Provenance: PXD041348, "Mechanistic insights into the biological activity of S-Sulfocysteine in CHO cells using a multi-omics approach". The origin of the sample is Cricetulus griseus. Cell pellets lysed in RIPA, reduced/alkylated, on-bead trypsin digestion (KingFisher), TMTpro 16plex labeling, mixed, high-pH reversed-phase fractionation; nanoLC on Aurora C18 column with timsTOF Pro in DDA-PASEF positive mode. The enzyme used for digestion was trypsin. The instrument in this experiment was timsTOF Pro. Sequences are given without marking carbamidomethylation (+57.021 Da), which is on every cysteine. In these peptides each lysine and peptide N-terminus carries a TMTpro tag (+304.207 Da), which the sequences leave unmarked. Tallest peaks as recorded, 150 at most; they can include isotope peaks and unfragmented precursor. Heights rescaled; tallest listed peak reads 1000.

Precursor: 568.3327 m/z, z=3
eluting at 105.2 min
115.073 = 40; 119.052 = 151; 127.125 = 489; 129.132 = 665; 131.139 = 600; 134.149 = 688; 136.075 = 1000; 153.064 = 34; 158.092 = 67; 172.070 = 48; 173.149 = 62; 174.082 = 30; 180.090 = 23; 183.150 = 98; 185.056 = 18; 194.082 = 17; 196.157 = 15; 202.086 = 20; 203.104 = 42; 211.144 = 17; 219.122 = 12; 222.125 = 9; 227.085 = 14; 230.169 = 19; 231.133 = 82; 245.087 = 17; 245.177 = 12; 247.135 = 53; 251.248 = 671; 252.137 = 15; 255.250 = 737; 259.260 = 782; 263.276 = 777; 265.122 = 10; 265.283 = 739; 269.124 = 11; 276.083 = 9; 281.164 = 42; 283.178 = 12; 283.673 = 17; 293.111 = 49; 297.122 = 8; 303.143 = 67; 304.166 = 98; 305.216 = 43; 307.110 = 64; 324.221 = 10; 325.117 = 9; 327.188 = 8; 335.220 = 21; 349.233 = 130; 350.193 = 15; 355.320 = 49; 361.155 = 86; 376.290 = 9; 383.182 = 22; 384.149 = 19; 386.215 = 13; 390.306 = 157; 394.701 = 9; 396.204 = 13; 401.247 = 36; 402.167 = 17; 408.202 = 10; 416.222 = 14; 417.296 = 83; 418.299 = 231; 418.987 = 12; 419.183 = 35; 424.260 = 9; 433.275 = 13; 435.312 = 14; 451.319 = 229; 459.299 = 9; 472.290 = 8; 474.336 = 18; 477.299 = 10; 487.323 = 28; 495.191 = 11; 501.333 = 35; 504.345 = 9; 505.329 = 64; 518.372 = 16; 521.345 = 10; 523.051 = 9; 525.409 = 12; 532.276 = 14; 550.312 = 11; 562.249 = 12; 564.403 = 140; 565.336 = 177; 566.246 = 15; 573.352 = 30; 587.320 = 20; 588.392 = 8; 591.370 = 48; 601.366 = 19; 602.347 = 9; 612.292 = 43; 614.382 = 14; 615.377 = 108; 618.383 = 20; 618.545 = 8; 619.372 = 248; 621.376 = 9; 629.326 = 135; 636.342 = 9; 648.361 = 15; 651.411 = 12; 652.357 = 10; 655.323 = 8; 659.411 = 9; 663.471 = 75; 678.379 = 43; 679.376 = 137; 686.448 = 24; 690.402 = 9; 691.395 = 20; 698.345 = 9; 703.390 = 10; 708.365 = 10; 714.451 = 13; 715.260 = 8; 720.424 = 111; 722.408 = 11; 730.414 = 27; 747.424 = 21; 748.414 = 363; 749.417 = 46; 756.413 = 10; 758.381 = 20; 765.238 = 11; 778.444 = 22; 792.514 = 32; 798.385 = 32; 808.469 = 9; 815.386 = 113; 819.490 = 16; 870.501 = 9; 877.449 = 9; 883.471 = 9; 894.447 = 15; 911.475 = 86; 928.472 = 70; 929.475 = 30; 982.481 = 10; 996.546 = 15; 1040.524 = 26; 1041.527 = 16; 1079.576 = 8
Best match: LSNEYEVIK (0.99)
Modified residues: only the fixed ones
Formula: C65[13C]14H129N13[15N]4O23
Calculated mass: 1701.9798 Da
Explained intensity: 42%
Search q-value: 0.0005
Measured neutral mass: 1701.976 Da
Assigned peaks: reporter (127.13) | reporter (129.13) | reporter (131.14) | reporter (134.15) | immonium Y (136.08) | tag ion (305.22) | a1+ (390.31) | b1+ (418.30) | y1+ (451.32) | b2-H2O+ (487.32) | b2+ (505.33) | y2+ (564.40) | b3-H2O+ (601.37) | b3-NH3+ (602.35) | b3+ (619.37) | y3+ (663.47) | a4+ (720.42) | b4+ (748.41) | b4+ iso1 (749.42) | y4+ (792.51) | b5-NH3+ (894.45) | b5+ (911.48) | b6+ (1040.52) | b6+ iso1 (1041.53)
Probably mixed in: IM[+15.9949]NVIGEPIDER, 3+, precursor 569.31. Ions: b2+ (565.34) | y5+ (629.33) | b3+ (679.38) | b4+ (778.44) | y7+ (815.39) | y8+ (928.47)